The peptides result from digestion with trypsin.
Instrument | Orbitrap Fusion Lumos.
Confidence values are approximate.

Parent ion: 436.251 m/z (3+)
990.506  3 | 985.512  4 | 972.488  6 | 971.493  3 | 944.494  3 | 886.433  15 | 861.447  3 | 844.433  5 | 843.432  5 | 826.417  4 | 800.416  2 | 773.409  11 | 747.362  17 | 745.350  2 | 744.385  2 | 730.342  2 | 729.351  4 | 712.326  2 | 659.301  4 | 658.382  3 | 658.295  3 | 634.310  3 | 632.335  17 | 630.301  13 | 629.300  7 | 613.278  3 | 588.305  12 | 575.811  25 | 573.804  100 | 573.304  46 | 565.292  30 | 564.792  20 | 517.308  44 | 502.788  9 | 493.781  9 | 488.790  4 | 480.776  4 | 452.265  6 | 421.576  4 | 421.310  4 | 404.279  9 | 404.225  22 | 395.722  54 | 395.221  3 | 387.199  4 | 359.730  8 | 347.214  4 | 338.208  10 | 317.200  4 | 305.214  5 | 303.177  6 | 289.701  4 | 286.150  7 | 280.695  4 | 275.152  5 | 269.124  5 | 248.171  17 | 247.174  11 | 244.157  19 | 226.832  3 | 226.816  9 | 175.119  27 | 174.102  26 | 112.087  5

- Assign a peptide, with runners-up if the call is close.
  {"[+304.2071]-VRDDLTQR": "99%"}

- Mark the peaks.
  112.087 [R-NH3 immonium] | 175.119 [y1] | 280.695 [b2^2+] | 286.150 [y2-NH3] | 303.177 [y2] | 305.214 [cleaved tag] | 338.208 [b3^2+] | 387.199 [y3-NH3] | 395.722 [b4^2+] | 404.225 [y3] | 404.279 [b1] | 452.265 [b5^2+] | 493.781 [b6-H2O^2+] | 502.788 [b6^2+] | 517.308 [y4] | 632.335 [y5] | 658.382 [b3-NH3] | 729.351 [y6-H2O] | 730.342 [y6-NH3] | 747.362 [y6] | 773.409 [b4-NH3] | 886.433 [y7-NH3]

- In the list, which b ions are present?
  b1, b2, b3, b4, b5 and b6.

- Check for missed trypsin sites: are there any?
  After R2; 1 in total.